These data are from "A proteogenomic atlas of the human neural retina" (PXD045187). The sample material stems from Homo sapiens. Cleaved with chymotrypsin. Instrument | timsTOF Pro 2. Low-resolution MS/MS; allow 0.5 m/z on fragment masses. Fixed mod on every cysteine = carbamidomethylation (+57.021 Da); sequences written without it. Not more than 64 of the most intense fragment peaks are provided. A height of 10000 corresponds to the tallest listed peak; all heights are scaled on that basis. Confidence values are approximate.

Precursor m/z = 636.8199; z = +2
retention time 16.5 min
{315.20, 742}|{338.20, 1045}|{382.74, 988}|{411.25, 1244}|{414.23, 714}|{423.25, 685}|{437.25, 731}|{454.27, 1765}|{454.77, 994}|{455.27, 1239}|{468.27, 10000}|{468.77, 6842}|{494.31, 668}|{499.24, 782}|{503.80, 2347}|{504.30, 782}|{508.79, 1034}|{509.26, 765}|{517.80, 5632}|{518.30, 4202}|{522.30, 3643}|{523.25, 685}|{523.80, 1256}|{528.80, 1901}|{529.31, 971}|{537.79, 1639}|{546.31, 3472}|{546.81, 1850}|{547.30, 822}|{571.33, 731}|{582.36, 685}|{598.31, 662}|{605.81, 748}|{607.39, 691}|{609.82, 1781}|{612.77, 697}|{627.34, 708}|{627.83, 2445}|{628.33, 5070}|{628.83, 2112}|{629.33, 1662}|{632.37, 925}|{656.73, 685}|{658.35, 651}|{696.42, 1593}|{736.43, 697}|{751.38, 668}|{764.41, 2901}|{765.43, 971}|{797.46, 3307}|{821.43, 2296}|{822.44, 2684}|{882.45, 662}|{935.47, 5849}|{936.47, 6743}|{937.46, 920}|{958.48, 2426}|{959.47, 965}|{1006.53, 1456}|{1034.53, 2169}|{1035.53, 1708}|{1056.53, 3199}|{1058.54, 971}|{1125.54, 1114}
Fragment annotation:
y3 +VGY: 338.20
y5 +GN: 509.26
y7 +LE: 751.38
b3 +RHE: 423.25
b4 +V: 522.30
b6 +LE: 764.41
b6++: 382.74
b7 +G: 821.43
b7++: 411.25
b8 +N: 935.47
b8++: 468.27
b9 +V: 1034.53
b9++: 517.80
b10++ +G: 546.31
b4-H2O: 504.30
a4: 494.31
a5: 607.39
a6: 736.43
a9: 1006.53
prec-H2O++: 627.83
b4 isotope: 523.25
b6 isotope: 765.43
b9 isotope: 1035.53
Plausible peptides: {"RHEVLEGNVGY": "firm"}
Mods: none; Molecular formula: C55H85N17O18; Theoretical neutral mass: 1271.6258 Da; Bonds covered: 7 of 10; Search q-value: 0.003; Protein: Retinol-binding protein 3 (RBP3, P10745); Precursor neutral mass: 1271.625 Da